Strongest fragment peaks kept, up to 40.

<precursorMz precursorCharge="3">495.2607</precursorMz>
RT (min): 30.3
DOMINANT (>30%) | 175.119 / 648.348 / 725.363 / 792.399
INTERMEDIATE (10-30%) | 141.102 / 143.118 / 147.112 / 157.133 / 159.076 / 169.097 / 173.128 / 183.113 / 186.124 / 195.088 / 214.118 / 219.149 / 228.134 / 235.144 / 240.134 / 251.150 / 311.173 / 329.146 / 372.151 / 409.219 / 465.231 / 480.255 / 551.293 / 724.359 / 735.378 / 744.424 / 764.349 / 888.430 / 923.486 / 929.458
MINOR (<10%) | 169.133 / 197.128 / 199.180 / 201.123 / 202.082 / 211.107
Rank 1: INVDLHGSPAAAYR
How sure: confident, 99%
Mods: none; Error: +1.6 ppm; Share of listed intensity explained: 64%; Bonds covered: 9 of 13; Taxon: Madurella mycetomatis; Observed mass: 1482.760 Da; Residues the ladder does not order: I1-N2, V3-L5, A12-Y13
Identified fragments: [(792.399, "y8"), (648.348, "y6"), (175.119, "y1"), (929.458, "y9"), (735.378, "y7"), (214.118, "NV internal"), (465.231, "y9 2+"), (195.088, "HG internal"), (409.219, "y3"), (329.146, "NVD internal"), (186.124, "NV-CO internal"), (551.293, "y5"), (251.150, "LH internal"), (141.102, "PA-CO internal"), (480.255, "y4"), (169.097, "PA internal"), (240.134, "PAA internal"), (228.134, "b2"), (311.173, "PAAA internal"), (211.107, "b2-NH3")]

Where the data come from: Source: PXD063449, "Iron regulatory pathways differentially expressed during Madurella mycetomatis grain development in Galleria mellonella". Species: Madurella mycetomatis. Sample details: strain: MM55; material: mycelia; treatment: iron limitation; time: 7 days; medium: iron-deplete yeast nitrogen base with glucose and glutamine, pH 6.5; extract: SDS lysate, FASP tryptic digest. The peptides come from proteins digested with trypsin. MS instrument: Q Exactive | fragmentation: HCD.